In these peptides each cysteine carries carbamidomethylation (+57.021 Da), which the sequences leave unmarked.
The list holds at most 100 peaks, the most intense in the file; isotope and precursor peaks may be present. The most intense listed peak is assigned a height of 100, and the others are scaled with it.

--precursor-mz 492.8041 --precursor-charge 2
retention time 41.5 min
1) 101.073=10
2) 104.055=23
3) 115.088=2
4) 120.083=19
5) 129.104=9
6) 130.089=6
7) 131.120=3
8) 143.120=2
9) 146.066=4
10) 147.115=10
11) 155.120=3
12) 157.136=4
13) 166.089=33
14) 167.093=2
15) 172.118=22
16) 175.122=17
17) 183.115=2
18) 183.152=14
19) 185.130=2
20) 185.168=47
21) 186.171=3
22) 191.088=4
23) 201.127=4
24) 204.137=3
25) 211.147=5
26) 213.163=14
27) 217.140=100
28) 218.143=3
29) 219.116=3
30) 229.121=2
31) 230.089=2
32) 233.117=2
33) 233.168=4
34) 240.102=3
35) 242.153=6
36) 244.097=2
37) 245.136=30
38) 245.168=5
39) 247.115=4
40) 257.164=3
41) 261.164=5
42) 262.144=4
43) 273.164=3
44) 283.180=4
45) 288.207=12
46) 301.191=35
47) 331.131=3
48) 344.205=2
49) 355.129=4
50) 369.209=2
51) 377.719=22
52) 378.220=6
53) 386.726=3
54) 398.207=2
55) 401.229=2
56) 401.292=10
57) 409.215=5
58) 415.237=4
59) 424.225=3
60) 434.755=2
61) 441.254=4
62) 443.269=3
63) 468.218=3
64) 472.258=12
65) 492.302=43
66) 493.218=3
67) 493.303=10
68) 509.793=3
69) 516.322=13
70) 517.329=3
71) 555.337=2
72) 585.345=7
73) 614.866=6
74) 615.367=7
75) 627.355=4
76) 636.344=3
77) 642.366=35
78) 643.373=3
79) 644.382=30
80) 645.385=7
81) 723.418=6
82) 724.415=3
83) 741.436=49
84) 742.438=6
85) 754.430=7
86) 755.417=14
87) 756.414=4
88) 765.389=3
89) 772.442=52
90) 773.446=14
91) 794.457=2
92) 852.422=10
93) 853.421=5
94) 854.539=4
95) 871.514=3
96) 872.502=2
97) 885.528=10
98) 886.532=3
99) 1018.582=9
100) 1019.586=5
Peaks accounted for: Q immonium at 101.073, y1 at 175.122, a2 at 185.168, a2 iso1 at 186.171, b2 at 213.163, y2 at 288.207, y6-18^2 at 377.719, y6-18^2 iso1 at 378.220, y6^2 at 386.726, y3 at 401.292, y7-17^2 at 434.755, y7^2 at 443.269, y4 at 516.322, y4 iso1 at 517.329, y5-17 at 627.355, y5 at 644.382, y5 iso1 at 645.385, y6-18 at 754.430, y6-17 at 755.417, y6-17 iso1 at 756.414, y6 at 772.442, y6 iso1 at 773.446, y7 at 885.528, y7 iso1 at 886.532
Best match: VLQQDLLR, 0.99
Modified residues: none
Molecular formula: C43H77N13O13
Intensity explained: 32%
Bond coverage: 7 of 7
From protein: Lipoteichoic acid synthase (ltaSB, A0A1D2LX46)
Location: 617-624
Protein's organism: Brochothrix thermosphacta
Observed mass: 983.594 Da
Residues whose order the peaks leave open: none
Further peaks fit a co-eluting peptide: MSENIFDK [z=2] - y1 at 147.115, y2 at 262.144, y3 at 409.215, y5 at 636.344, y6 at 765.389, y7 at 852.422

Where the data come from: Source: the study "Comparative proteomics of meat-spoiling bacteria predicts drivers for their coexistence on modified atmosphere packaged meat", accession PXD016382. Sample conditions: material: bacterial cells; medium: meat simulation medium; time: exponential growth phase. Digestion of the proteins employed trypsin. How were the spectra acquired? On Q Exactive HF-X, using HCD.